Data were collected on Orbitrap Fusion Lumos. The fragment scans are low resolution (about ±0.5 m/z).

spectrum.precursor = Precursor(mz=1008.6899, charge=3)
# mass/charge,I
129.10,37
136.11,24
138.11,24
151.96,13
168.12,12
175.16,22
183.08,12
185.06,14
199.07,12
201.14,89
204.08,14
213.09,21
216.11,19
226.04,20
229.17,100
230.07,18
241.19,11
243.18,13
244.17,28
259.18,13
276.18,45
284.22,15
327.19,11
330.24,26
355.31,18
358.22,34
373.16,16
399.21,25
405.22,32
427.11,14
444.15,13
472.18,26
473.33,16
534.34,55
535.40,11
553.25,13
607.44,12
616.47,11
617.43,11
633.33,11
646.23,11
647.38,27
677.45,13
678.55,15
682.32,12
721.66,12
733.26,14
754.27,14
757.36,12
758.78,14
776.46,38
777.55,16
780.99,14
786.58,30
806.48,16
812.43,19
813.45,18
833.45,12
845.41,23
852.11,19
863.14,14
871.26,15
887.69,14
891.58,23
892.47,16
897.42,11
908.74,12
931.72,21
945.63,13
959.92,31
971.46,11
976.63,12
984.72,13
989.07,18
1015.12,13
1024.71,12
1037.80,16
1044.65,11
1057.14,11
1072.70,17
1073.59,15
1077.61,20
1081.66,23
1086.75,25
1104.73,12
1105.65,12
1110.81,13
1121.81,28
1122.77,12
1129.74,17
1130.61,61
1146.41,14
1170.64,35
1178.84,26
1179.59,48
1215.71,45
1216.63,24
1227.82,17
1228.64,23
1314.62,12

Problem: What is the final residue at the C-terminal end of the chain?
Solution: R = arginine.

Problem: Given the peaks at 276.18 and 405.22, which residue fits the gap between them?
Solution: Observed 129.04, residue mass 129.04, matched to glutamate (E).

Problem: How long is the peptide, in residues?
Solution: Length: 25 residues.

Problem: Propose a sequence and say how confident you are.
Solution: VEENPDADS(ph)DFDAKS(ph)S(ph)ADDEIEETR (confidence 0.99)

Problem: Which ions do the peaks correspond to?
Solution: b2 (229.17), a2 (201.14), y4 (534.34), y20-H3PO4²⁺ (1179.59), y2 (276.18), y6 (776.46), y19²⁺ (1170.64), b3 (358.22), y3 (405.22), y5 (647.38), b4 (472.18), a3 (330.24), y20²⁺ (1228.64), y1 (175.16), y9 (1077.61), y6 13C (777.55), y2-NH3 (259.18), y4 13C (535.40)

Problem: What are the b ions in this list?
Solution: b2, b3 and b4.